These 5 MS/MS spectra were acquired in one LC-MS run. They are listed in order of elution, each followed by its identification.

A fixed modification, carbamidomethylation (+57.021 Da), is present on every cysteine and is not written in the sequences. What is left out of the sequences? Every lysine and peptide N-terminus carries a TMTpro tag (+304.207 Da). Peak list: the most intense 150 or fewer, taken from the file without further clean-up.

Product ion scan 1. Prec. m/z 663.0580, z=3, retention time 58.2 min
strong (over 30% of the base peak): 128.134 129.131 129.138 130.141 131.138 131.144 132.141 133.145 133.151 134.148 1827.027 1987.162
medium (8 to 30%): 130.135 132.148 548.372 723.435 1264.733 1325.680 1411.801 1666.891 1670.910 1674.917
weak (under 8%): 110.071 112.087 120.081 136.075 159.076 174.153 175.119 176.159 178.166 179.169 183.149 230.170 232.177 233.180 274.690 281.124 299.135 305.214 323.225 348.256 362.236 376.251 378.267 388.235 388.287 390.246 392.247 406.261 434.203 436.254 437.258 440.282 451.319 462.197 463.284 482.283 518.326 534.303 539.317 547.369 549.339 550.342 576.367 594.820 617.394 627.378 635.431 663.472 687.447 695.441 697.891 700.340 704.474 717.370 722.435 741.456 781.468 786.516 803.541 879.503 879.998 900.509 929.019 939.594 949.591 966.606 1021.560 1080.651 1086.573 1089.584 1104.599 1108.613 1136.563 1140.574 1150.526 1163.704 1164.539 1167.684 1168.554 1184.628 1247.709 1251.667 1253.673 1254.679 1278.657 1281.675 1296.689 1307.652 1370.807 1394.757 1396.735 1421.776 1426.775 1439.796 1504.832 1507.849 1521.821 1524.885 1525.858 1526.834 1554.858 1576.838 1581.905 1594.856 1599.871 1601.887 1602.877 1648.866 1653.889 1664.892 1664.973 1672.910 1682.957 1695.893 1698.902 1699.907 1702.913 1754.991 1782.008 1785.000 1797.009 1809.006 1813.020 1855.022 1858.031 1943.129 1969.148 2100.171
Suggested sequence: TGIFPSNYVRPK (very high, 99%)
Peak identities:
R-NH3 immonium	112.087
F immonium	120.081
reporter ion	128.134
reporter ion	129.131
reporter ion	129.138
reporter ion	130.135
reporter ion	130.141
reporter ion	131.138
reporter ion	131.144
reporter ion	132.141
reporter ion	132.148
reporter ion	133.145
reporter ion	133.151
reporter ion	134.148
Y immonium	136.075
y2++	274.690
int PSN-H2O	281.124
int PSN	299.135
cleaved tag	305.214
a1	378.267
b1	406.261
y1	451.319
int PSNY	462.197
b2	463.284
y2	548.372
b3	576.367
y3-NH3	687.447
a4	695.441
y9-NH3++	697.891
y3	704.474
int PSNYVR	717.370
b4	723.435
y4-NH3	786.516
y4	803.541
y5	966.606
b7	1021.560
y6	1080.651
y7	1167.684
b8	1184.628
y8-NH3	1247.709
y8	1264.733
y9	1411.801
b10-H2O	1421.776
b10	1439.796
y10-NH3	1507.849
y10	1524.885
y11	1581.905
precursor	1987.162

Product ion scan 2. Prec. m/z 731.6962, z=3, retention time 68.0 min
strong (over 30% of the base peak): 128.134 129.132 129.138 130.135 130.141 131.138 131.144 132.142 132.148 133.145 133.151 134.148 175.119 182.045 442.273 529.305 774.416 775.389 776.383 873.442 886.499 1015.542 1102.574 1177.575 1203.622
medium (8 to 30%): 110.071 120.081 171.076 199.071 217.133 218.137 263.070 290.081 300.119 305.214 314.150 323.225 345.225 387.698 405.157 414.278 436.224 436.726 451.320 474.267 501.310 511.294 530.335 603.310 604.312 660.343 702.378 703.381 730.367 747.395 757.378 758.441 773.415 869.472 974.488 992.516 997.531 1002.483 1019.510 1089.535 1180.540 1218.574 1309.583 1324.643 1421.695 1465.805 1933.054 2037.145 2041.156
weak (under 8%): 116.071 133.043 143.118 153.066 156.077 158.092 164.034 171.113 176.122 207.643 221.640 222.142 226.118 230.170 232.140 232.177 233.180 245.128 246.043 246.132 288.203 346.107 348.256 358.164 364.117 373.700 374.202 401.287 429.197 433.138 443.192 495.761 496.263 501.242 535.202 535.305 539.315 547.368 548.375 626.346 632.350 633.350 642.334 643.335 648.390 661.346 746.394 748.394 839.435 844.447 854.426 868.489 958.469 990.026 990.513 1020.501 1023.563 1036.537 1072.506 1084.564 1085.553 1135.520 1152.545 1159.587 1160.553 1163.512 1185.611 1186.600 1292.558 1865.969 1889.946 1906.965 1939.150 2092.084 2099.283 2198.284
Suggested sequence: HSMNPFCEIAVEEAVR (very high, 99%)
Peak identities:
H immonium	110.071
F immonium	120.081
reporter ion	128.134
reporter ion	129.132
reporter ion	129.138
reporter ion	130.135
reporter ion	130.141
reporter ion	131.138
reporter ion	131.144
reporter ion	132.142
reporter ion	132.148
C(cam) immonium	133.043
reporter ion	133.145
reporter ion	133.151
reporter ion	134.148
y1-NH3	158.092
y1	175.119
y1 iso1	176.122
b1++	221.640
b1++ iso1	222.142
cleaved tag	305.214
y3	345.225
b4++	387.698
int PFC	405.157
a1	414.278
int AVEE	429.197
b5++	436.224
b1	442.273
y4	474.267
b6-NH3++	501.242
a2	501.310
b2-H2O	511.294
b2	529.305
y5	603.310
a3	632.350
b3-H2O	642.334
b3-H2O iso1	643.335
b3	660.343
b3 iso1	661.346
y6	702.378
y7	773.415
y8-H2O	868.489
y8-NH3	869.472
y8	886.499
y9-H2O	997.531
y9	1015.542

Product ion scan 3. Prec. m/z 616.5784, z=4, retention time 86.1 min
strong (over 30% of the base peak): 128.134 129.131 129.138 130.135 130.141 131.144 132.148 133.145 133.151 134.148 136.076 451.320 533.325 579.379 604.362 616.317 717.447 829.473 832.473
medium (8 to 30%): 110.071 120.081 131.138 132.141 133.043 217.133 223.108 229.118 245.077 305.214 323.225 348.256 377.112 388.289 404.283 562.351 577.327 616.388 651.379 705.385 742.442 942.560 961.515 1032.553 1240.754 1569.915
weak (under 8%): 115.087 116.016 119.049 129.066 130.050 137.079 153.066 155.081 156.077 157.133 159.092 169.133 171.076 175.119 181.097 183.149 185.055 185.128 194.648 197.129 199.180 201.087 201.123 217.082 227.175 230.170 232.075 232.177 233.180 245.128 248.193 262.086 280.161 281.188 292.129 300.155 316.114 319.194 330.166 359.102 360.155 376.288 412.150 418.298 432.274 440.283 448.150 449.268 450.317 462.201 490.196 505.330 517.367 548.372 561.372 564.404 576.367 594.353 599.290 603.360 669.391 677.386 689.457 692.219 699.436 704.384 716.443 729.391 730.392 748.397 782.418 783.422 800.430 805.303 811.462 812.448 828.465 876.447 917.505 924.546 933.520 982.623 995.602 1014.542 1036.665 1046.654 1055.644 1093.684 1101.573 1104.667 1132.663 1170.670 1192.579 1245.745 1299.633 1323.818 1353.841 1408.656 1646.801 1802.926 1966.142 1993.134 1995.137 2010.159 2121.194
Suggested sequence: VEALDEACTDLLSYQK (very high, 99%)
Peak identities:
reporter ion	128.134
reporter ion	129.131
reporter ion	129.138
reporter ion	130.135
reporter ion	130.141
reporter ion	131.138
reporter ion	131.144
reporter ion	132.141
reporter ion	132.148
C(cam) immonium	133.043
reporter ion	133.145
reporter ion	133.151
reporter ion	134.148
Y immonium	136.076
Y immonium iso1	137.079
int AL-CO	157.133
int AL	185.128
int LL-CO	199.180
int EA	201.087
int LS	201.123
int TD	217.082
int LL	227.175
int LD	229.118
int AC	232.075
int DE	245.077
int CT	262.086
int YQ	292.129
int ALD	300.155
cleaved tag	305.214
int DEA	316.114
int TDL	330.166
int CTD-H2O	359.102
a1	376.288
int CTD	377.112
b1	404.283
int ACTD	448.150
y1	451.320
int CTDL	490.196
a2	505.330
b2	533.325
y2-H2O	561.372
y2-NH3	562.351
a3	576.367
y7-NH3++	577.327
y2	579.379
b3	604.362
b4-H2O	699.436
b4	717.447
y3	742.442
y4-H2O	811.462
y4-NH3	812.448
y4	829.473
b5	832.473
y5-H2O	924.546
a6	933.520
y5	942.560
b6	961.515
b7-H2O	1014.542
b7	1032.553
y6	1055.644
y7	1170.670
b8	1192.579
b10	1408.656

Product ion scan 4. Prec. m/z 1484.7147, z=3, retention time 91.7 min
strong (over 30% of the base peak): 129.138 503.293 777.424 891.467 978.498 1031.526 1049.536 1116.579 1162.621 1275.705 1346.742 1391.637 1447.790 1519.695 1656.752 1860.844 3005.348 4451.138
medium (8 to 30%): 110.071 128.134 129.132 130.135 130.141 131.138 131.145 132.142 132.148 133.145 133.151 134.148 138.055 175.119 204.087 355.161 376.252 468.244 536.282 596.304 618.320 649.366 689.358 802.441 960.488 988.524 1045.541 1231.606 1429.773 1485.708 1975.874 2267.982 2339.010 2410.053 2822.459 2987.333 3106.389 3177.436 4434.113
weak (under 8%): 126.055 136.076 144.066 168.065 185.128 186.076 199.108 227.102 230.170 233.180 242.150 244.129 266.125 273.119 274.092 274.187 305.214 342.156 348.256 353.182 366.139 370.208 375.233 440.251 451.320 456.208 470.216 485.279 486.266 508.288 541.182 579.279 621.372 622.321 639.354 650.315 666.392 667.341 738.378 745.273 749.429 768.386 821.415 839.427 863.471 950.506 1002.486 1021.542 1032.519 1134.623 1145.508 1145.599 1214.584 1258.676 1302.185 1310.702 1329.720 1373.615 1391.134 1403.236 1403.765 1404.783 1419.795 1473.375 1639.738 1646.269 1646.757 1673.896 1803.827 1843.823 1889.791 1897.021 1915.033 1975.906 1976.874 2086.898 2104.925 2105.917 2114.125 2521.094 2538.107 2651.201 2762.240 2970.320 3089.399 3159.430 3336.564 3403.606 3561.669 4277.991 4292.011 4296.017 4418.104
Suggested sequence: ACLQNSAIIATPEQLQAAYEDGFHQCDAGWLADQTVR (very high, 99%)
Peak identities:
H immonium	110.071
reporter ion	128.134
reporter ion	129.132
reporter ion	129.138
reporter ion	130.135
reporter ion	130.141
reporter ion	131.138
reporter ion	131.145
reporter ion	132.142
reporter ion	132.148
reporter ion	133.145
reporter ion	133.151
reporter ion	134.148
Y immonium	136.076
y1	175.119
int AI	185.128
int TP	199.108
int PE	227.102
int LQ	242.150
int HQ	266.125
int NSA	273.119
y2	274.187
cleaved tag	305.214
int GFH	342.156
a1	348.256
int PEQ	355.161
int QLQ	370.208
y3	375.233
b1	376.252
int TPEQ	456.208
int PEQL	468.244
int GFHQ	470.216
y4-H2O	485.279
y4-NH3	486.266
y4	503.293
a2	508.288
b2	536.282
int HQCD	541.182
int PEQLQ	596.304
y5	618.320
a3	621.372
b3	649.366
int PEQLQA	667.341
y6	689.358
a4	749.429
b4	777.424
y7	802.441
a5	863.471
b5	891.467
a6	950.506
b6-H2O	960.488
b6	978.498
y8	988.524
a7	1021.542
b7-H2O	1031.526
y9	1045.541
b7	1049.536
y10	1116.579
a8	1134.623
b8-NH3	1145.599
b8	1162.621
y11-NH3	1214.584
y11	1231.606
b9-NH3	1258.676
b9	1275.705
b10-NH3	1329.720
b10	1346.742
y12-H2O	1373.615
y12	1391.637
a11	1419.795
b11-H2O	1429.773
b11	1447.790
y13	1519.695
y14-NH3	1639.738
y14	1656.752
b13	1673.896
y15	1803.827
y16-NH3	1843.823
y16	1860.844
b15-H2O	1897.021
b15	1915.033
y17	1975.874
y17 iso1	1976.874
y18-H2O	2086.898
y18	2104.925
y18 iso1	2105.917
b17	2114.125
y19	2267.982
y20	2339.010
y21	2410.053
y22-NH3	2521.094
y22	2538.107
y23	2651.201
y24-NH3	2762.240
y26-H2O	2987.333
y26	3005.348
y27	3106.389
y28-H2O	3159.430
y28	3177.436
b27	3336.564
y30	3403.606
y32	3561.669
b36	4277.991

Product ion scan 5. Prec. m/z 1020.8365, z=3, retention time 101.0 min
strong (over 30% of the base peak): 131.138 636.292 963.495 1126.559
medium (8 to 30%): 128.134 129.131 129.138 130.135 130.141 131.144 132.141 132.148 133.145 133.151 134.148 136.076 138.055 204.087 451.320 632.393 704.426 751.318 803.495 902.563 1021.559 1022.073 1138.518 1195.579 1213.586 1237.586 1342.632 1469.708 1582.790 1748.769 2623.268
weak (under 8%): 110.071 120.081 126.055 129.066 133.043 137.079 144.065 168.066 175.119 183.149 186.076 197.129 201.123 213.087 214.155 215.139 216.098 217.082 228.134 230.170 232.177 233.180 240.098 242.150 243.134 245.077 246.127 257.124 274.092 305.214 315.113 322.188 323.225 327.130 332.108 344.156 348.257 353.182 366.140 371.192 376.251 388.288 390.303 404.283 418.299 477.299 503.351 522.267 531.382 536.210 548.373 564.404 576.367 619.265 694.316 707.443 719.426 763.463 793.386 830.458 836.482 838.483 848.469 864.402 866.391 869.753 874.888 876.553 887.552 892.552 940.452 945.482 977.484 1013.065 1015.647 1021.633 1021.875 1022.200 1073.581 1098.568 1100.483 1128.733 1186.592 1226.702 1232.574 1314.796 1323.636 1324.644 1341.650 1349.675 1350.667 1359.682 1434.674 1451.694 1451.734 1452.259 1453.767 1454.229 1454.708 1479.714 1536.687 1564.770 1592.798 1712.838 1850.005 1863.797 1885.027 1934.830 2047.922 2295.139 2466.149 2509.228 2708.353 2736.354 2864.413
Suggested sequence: VVESEDYSQQLEIVCLIDPGCFR (very high, 99%)
Peak identities:
F immonium	120.081
reporter ion	128.134
reporter ion	129.131
reporter ion	129.138
reporter ion	130.135
reporter ion	130.141
reporter ion	131.138
reporter ion	131.144
reporter ion	132.141
reporter ion	132.148
C(cam) immonium	133.043
reporter ion	133.145
reporter ion	133.151
reporter ion	134.148
Y immonium	136.076
Y immonium iso1	137.079
y1	175.119
int DP	213.087
int QL-CO	214.155
int LE-CO	215.139
int SQ	216.098
int ES	217.082
int QL	242.150
int LE	243.134
int ED	245.077
int QQ	257.124
cleaved tag	305.214
int PGC	315.113
y2	322.188
int SED	332.108
int SQQ	344.156
int QLE-H2O	353.182
int QLE	371.192
b1	404.283
b2	503.351
y5-NH3	619.265
b3	632.393
y5	636.292
b4	719.426
y6	751.318
b5-H2O	830.458
b5	848.469
y7	864.402
b6-H2O	945.482
b6	963.495
y8	977.484
a7	1098.568
b7	1126.559
b8-H2O	1195.579
b8	1213.586
b9-H2O	1323.636
b9-H2O iso1	1324.644
b9	1341.650
y11	1349.675
b10-H2O	1451.694
b10	1469.708
b11-H2O	1564.770
b11	1582.790

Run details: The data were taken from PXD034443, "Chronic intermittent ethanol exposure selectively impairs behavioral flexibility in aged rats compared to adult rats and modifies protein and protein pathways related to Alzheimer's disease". The biological material was derived from Rattus norvegicus. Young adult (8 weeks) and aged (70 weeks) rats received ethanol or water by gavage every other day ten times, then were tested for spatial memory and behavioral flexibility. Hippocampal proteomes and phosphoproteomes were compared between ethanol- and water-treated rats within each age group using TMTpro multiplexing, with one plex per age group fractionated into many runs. Conditions of this sample: material: hippocampus; time: aged (70 weeks old at start); tmt mix: ethanol gavage and water gavage rats; fraction: 21. The protein sample was treated with trypsin for digestion. Measurements were performed with Q Exactive HF as the instrument.